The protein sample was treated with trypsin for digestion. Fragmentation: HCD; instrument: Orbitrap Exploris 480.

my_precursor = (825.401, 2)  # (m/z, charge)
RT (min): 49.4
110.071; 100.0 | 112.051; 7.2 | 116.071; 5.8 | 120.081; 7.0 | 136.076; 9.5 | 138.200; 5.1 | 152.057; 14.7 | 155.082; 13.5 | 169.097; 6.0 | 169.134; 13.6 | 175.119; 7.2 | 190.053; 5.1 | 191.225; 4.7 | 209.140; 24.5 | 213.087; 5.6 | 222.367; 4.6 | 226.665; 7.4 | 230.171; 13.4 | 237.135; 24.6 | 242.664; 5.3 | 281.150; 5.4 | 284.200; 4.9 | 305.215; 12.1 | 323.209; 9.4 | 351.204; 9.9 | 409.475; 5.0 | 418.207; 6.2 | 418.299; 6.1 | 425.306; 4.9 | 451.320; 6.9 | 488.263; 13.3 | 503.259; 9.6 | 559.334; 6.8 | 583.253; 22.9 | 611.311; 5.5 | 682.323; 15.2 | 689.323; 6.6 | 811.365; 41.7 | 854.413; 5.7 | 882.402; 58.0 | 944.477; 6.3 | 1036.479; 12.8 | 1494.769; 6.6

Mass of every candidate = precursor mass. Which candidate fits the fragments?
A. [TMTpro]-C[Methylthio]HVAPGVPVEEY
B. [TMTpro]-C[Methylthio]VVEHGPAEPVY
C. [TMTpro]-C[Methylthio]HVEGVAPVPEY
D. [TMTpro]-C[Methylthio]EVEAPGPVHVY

D
Matching the b and y ions to the spectrum gives 0 for A, 1 for B, 0 for C and 7 for D.

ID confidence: almost certain, 99%
Interpreted peaks:
- H immonium, 110.071
- Y immonium, 136.076
- PG internal, 155.082
- AP internal, 169.097
- VH-CO internal, 209.140
- VH internal, 237.135
- y2, 281.150
- tag ion, 305.215
- PGPV internal, 351.204
- y3, 418.207
- PGPVH internal, 488.263
- b2, 583.253
- b3, 682.323
- b4, 811.365
- a5, 854.413
- b5, 882.402
- b7, 1036.479